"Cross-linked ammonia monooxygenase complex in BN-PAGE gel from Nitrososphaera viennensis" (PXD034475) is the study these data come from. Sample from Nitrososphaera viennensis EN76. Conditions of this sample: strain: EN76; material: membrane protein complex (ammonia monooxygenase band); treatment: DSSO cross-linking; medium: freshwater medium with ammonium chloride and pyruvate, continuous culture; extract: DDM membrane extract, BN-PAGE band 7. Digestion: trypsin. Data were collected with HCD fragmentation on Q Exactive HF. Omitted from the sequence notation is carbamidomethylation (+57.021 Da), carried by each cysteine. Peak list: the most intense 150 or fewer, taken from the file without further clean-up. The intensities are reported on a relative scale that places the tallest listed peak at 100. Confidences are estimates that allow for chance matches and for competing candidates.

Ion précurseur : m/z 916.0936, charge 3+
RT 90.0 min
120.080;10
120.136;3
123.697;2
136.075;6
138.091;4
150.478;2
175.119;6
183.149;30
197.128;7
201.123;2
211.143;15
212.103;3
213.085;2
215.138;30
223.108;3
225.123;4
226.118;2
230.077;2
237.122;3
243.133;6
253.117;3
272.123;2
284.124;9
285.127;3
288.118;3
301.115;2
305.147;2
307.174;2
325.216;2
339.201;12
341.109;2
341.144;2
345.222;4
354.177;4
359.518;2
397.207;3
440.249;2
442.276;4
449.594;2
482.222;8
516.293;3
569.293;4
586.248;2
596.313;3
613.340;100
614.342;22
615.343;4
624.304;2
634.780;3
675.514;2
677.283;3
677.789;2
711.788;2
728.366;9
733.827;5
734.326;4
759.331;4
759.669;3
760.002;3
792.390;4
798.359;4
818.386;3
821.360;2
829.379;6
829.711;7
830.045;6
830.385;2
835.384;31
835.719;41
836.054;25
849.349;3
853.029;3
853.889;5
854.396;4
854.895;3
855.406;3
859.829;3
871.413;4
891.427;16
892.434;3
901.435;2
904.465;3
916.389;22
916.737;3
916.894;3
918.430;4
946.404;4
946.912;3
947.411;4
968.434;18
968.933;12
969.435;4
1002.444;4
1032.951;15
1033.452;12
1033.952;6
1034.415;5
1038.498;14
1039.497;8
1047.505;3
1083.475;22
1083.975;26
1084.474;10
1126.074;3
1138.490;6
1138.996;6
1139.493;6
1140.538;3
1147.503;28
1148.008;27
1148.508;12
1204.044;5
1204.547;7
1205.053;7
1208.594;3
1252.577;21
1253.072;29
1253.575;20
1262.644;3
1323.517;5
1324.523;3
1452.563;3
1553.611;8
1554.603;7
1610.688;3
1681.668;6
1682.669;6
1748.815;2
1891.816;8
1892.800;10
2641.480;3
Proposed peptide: no confident match
Observed mass: 2745.259 Da